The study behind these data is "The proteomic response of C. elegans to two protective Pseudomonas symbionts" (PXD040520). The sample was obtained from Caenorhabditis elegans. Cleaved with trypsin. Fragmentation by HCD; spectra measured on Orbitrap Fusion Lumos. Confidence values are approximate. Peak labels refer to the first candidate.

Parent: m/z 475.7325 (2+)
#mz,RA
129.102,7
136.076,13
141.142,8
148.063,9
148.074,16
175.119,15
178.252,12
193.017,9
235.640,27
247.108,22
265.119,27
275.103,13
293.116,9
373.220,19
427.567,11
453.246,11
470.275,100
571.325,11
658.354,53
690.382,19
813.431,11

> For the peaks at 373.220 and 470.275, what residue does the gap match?
Here the gap is 97.055, a match for proline (P) with its residue mass of 97.053.

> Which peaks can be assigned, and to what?
m/z 136.076: imm Y
m/z 175.119: y1
m/z 235.640: y4^2
m/z 265.119: a2
m/z 275.103: b2-H2O
m/z 293.116: b2
m/z 373.220: y3
m/z 453.246: y4-NH3
m/z 470.275: y4
m/z 571.325: y5
m/z 658.354: y6

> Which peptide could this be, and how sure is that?
EYSTPPTR, 0.99